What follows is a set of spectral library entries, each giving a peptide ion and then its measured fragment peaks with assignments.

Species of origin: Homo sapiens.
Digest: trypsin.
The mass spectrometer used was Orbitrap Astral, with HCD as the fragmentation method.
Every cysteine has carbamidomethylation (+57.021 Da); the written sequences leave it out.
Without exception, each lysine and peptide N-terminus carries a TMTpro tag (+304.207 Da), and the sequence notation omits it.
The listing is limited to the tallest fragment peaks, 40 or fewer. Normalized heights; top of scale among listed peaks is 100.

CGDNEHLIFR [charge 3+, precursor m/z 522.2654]
110.071 100 immonium H
120.080 22 immonium F
136.075 24
175.118 36 y1
190.097 10
214.117 13
221.102 9
230.169 13
233.177 11
251.150 12 internal-HL
271.139 32
305.159 20 y2-NH3
305.216 9 whole tag
322.187 27 y2
343.210 14 y5 2+
344.657 9
435.270 52 y3
451.317 15
465.247 19 b1
484.295 11
484.797 13
486.710 12
505.256 10
509.221 20 b6 2+
538.350 22
541.341 9
547.317 16
548.354 91 y4
565.362 11
637.292 34 b3
685.414 33 y5
701.411 8
702.420 13
751.332 33 b4
830.475 11
852.382 22 a5
880.379 37 b5
928.499 11 y7
1083.528 9 y9-NH3
1100.541 27 y9
Conf.: 99%

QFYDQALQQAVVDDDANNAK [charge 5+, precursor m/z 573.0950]
120.080 43 immonium F
136.075 100 immonium Y
171.149 9
200.102 10 internal-QA
242.149 11 internal-LQ
244.092 12 internal-DQ
279.097 16 internal-YD
311.133 14
315.129 15 internal-DQA
328.161 9 internal-QQA
346.087 15 internal-DDD
372.203 9
429.717 10
433.273 62 b1
445.154 9 internal-VDDD
451.319 85 y1
500.258 11
521.262 10
522.355 43 y2
529.265 13
552.344 9 a2
580.338 83 b2
586.312 9
633.319 11 y9 2+
636.396 18 y3
647.332 13
714.354 9
733.414 17 y4-NH3
740.876 8
743.409 24 b3
749.384 16
750.444 16 y4
778.096 10
786.594 9
797.440 16
802.448 10
858.426 19 b4
1049.546 10
1057.528 17 b6
1170.609 14 b7
Conf.: 99%

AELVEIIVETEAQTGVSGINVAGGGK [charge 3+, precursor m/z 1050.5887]
213.086 15
342.200 10 internal-ELV
359.224 10
372.189 9 internal-SGIN
423.747 22
480.292 34
480.342 9
480.789 36
505.293 27 b2
508.346 13 y2
536.330 12
536.830 47
564.365 9
565.361 30 y3
586.363 26
618.378 30 b3
622.385 44 y4
692.401 16
693.418 63 y5
717.445 38 b4
756.924 22
792.499 20 y6
801.444 11 y15-H2O 2+
816.437 10
846.490 100 b5
906.541 31 y7
918.517 9
959.569 63 b6
1008.568 10
1041.891 17
1072.651 64 b7
1076.630 40 y9
1163.667 53 y10
1171.726 25 b8
1300.765 11 b9
1319.749 17 y12
1330.455 12
1345.984 17
1383.794 11 b10-H2O
1465.202 11
Conf.: 99%